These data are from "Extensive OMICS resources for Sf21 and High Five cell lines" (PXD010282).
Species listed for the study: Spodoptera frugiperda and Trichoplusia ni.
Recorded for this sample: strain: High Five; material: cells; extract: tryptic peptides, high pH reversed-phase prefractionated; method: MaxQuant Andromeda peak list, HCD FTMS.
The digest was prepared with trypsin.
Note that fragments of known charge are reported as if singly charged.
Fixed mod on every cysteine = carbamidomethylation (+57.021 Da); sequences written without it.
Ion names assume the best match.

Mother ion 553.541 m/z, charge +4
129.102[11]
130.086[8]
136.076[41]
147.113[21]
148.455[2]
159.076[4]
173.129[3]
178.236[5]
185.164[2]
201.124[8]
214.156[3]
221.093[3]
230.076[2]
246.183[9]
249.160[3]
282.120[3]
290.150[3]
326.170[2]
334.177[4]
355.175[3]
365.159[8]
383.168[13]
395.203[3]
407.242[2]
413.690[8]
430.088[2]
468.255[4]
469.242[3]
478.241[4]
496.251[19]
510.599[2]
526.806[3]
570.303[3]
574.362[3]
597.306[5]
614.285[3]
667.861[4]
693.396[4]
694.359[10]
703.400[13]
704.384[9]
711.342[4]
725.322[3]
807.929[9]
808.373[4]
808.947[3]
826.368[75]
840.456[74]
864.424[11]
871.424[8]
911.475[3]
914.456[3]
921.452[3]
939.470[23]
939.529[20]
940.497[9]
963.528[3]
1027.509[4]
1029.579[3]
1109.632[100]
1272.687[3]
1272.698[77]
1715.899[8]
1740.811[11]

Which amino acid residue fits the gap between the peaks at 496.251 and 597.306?
The spacing comes out at 101.055. That corresponds to threonine (T), residue mass 101.048.

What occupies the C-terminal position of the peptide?
Lysine [K].

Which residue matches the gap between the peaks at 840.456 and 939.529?
Observed difference: 99.073. Matching residue: valine (V). Residue mass: 99.068.

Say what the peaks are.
[(129.102, "y1-H2O"), (130.086, "y1-NH3"), (136.076, "immonium Y"), (147.113, "y1"), (159.076, "b2"), (221.093, "int YG"), (230.076, "int GGD"), (246.183, "y2"), (282.120, "int GSH"), (290.150, "b6-H2O(2+)"), (334.177, "int LYG"), (355.175, "a4"), (365.159, "b4-H2O"), (383.168, "b4"), (395.203, "int GSHI"), (407.242, "int GLVH"), (413.690, "b9(2+)"), (468.255, "a5"), (478.241, "b5-H2O"), (496.251, "b5"), (526.806, "y9(2+)"), (574.362, "y5"), (597.306, "b6"), (693.396, "y12(2+)"), (703.400, "y6"), (711.342, "b8"), (807.929, "y15(2+)"), (826.368, "b9"), (840.456, "y7"), (921.452, "b10-H2O"), (939.529, "y8"), (1109.632, "y10"), (1272.698, "y11"), (1715.899, "y16")]

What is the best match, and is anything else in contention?
TGSHITGGDLYGLVHENTLVK
Conf.: very high, 99%

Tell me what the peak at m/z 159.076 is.
The peak at m/z 159.076 is b2: the first 2 residues (TG), charge 1+.

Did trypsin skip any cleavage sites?
Zero missed sites.

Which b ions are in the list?
b2, b4, b5, b6, b8 and b9.